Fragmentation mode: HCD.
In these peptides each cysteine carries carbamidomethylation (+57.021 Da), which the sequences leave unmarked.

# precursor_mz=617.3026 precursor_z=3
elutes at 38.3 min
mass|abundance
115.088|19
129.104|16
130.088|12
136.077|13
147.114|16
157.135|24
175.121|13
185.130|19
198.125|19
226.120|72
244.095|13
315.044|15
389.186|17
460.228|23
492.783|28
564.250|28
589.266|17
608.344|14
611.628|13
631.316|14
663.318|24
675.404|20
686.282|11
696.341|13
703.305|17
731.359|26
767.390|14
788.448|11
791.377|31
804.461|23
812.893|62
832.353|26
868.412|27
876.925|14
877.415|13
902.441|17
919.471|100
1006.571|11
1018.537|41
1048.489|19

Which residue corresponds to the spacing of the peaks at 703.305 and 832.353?
Difference 129.048, in line with glutamate (E) (residue mass 129.043).

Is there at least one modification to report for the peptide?
No, there is none to report.

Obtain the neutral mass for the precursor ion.
The m/z less the proton mass (1.00728), all multiplied by 3, is 1848.886 Da.

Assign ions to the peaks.
- y1 +K, 147.11
- y5, 675.40
- y7 +DE, 919.47
- y8 +V, 1018.54
- y10^2+ +NE, 631.32
- y12^2+ +AE, 731.36
- y13^2+ +Y, 812.89
- y14^2+ +Q, 876.93
- b2 +PQ, 226.12
- b3 +Y, 389.19
- b4 +A, 460.23
- b5 +E, 589.27
- b6 +N, 703.31
- b7 +E, 832.35
- y1-18, 129.10
- y1-17, 130.09
- y7-17, 902.44
- y14-17^2+, 868.41
- b6-17, 686.28
- a2, 198.13
- precursor-17^3+, 611.63
- internal EN, 244.10
- imm. Y, 136.08

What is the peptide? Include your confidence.
1. PQYAENEVDEMRIQK | very high

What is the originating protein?
Cytoplasmic dynein 2 light intermediate chain 1 (DYNC2LI1, Q8TCX1), residues 315 to 329.

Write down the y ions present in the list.
y1, y5, y7, y8, y10, y12, y13 and y14.

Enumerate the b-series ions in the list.
b2, b3, b4, b5, b6 and b7.